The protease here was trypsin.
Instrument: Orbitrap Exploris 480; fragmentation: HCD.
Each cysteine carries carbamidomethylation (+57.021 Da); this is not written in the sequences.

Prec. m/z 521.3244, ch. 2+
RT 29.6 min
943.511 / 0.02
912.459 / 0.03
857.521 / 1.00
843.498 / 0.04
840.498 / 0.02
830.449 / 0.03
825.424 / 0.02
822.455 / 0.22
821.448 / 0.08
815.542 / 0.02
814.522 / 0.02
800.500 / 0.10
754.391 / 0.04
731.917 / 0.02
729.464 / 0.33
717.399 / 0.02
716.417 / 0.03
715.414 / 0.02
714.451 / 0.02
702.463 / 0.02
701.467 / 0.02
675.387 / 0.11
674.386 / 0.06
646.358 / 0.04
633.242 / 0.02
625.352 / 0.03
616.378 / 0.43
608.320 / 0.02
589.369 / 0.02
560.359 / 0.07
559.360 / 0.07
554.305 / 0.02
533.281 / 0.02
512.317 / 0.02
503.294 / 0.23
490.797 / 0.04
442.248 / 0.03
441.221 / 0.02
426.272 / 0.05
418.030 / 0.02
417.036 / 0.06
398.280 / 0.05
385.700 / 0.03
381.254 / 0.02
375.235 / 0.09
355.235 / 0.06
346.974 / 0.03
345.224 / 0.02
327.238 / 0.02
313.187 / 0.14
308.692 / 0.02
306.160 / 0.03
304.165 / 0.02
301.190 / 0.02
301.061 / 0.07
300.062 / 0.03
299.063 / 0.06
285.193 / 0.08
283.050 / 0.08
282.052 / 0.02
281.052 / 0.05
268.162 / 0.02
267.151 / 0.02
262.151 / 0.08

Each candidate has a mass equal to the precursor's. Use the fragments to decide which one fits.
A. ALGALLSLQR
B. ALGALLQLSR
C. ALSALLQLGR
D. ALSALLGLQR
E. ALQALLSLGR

ALGALLQLSR, listed as B. Matches among the b and y ions: 8 for A, 10 for B, 2 for C, 1 for D and 4 for E.

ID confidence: 99%
Peak annotations: 262.151 y2, 375.235 y3, 503.294 y4, 616.378 y5, 308.692 y5++, 729.464 y6, 800.500 y7, 857.521 y8, 313.187 b4, 426.272 b5, 840.498 y8-NH3, 285.193 a4, 512.317 prec-H2O++, 355.235 internal LLQ